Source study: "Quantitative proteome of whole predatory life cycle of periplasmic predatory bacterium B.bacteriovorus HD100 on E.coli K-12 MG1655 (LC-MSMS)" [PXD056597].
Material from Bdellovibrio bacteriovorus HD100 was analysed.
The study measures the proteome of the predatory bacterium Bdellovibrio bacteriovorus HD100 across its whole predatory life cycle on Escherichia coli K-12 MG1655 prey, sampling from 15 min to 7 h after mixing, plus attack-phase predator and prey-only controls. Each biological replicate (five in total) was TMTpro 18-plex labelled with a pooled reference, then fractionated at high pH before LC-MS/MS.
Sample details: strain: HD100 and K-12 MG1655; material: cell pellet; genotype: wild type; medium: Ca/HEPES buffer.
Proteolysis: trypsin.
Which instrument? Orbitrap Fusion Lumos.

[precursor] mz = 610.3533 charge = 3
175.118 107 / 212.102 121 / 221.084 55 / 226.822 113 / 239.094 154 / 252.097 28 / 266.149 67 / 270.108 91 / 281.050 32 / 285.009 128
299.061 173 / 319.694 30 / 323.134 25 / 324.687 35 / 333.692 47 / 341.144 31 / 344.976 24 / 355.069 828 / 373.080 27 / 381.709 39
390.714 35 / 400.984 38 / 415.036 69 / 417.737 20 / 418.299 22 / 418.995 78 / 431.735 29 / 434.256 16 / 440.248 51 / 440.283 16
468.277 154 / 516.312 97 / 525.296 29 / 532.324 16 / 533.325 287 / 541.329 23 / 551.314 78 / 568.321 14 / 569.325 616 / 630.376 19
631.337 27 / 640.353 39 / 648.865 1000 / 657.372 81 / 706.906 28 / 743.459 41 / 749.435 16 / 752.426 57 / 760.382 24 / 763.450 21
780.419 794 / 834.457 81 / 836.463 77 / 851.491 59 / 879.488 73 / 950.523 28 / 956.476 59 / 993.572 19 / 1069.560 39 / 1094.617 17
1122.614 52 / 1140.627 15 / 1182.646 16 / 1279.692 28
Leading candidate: (+304.21)-LDPLIGREDVIER
How sure: confident, 99%
Chemical formula: C74[13C]7H138N20[15N]2O25 | Theoretical neutral mass: 1828.0379 Da | Error: +0.1 ppm | Matched intensity: 29% | From protein: ATP-dependent Clp protease subunit (clpA, Q6MNG8) | Protein's organism: Bdellovibrio bacteriovorus | Neutral mass: 1828.038 Da | Order not fixed by the main ion series: I5-R7
Peaks accounted for:
175.118,y1
418.299,b1
516.312,y4
533.325,b2
630.376,b3
631.337,y5
640.353,y11-17^2+
648.865,y11^2+
657.372,b9^2+
706.906,b10^2+
743.459,b4
760.382,y6
763.450,b11^2+
956.476,y8-17
1069.560,y9-17
1182.646,y10-17
1279.692,y11-17